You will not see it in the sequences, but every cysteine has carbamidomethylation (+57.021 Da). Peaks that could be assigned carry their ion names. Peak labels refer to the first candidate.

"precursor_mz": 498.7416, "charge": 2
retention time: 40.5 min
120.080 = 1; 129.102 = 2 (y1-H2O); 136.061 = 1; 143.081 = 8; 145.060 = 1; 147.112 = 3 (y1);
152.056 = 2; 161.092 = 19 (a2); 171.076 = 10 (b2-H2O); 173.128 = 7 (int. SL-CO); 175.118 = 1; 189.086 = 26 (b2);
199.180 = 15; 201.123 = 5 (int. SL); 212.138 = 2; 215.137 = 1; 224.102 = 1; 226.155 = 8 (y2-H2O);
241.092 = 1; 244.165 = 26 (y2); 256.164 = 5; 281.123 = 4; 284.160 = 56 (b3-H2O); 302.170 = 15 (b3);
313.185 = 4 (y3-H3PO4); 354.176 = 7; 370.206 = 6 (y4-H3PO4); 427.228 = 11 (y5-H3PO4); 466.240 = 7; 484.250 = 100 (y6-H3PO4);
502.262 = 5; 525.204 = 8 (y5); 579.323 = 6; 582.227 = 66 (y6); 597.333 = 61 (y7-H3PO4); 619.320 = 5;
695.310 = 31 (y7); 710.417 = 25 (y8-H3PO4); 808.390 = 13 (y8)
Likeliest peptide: TSLLGGGS(+79.97)PK
Certainty: firm
Elemental formula: C39H70N11O17P; Calculated monoisotopic mass: 995.4689 Da; Intensity explained: 87%; Bonds covered: 6 of 9; Protein match: Nipped-B-like protein (NIPBL, Q6KC79); Organism: Homo sapiens; Neutral mass: 995.469 Da

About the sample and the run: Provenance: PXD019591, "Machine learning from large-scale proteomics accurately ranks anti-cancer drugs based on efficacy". The analysed material came from Homo sapiens. Cleaved with trypsin. Analysis was carried out on Q Exactive Plus.